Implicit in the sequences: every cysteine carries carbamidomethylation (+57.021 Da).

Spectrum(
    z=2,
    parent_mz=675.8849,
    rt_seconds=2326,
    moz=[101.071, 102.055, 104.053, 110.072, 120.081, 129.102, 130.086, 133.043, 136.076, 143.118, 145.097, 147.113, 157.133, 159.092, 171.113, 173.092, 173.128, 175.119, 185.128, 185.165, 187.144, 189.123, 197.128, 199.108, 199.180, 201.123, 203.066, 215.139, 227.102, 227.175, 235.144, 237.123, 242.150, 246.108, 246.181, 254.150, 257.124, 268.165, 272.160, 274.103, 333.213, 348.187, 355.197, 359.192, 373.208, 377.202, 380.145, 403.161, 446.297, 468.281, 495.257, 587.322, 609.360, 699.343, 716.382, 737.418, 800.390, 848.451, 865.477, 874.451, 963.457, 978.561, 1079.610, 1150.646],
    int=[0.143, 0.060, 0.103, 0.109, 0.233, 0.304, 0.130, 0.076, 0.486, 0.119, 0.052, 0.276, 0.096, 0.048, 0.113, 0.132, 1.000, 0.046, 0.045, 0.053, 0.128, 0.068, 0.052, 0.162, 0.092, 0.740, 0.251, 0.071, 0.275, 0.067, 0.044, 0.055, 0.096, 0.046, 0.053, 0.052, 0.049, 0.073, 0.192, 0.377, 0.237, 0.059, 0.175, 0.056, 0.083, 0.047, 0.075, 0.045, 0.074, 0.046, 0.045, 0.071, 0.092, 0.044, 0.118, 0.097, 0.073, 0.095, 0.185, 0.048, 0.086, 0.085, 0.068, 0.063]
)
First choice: SLATIQQYISVK (confident)
Formula: C61H103N15O19
Theoretical neutral mass: 1349.7555 Da
Precursor mass error: -0.2 ppm
Intensity explained: 62%
From protein: Type II/III secretion system protein (VSAL_II0369, B6EQZ3)
Position in protein: 99-110
Measured neutral mass: 1349.755 Da
Order not shown by the fragments: S1-L2
Identified fragments: 173.128 -> a2, 201.123 -> b2, 136.076 -> immonium Y, 129.102 -> y1-18, 147.113 -> y1, 333.213 -> y3, 272.160 -> b3, 865.477 -> y7, 355.197 -> b4-18, 101.071 -> immonium Q, 173.092 -> internal-AT, 130.086 -> y1-17, 187.144 -> internal-TI-28, 737.418 -> y6, 157.133 -> internal-LA-28, 242.150 -> internal-IQ, 848.451 -> y7-17, 609.360 -> y5, 978.561 -> y8, 373.208 -> b4, 446.297 -> y4, 215.139 -> internal-TI, 1079.610 -> y9, 1150.646 -> y10, 246.181 -> y2, 254.150 -> b3-18, 145.097 -> internal-AT-28, 197.128 -> internal-TI-18, 257.124 -> internal-QQ, 468.281 -> b5-18, 185.128 -> internal-LA

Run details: Source organism: Aliivibrio salmonicida LFI1238. Sample details: strain: LFI1238; medium: minimal medium with 1% beta-chitin as sole carbon source; time: mid-exponential phase. Protein digestion was performed with trypsin. For these measurements the instrument was Q Exactive and fragmentation was done by HCD.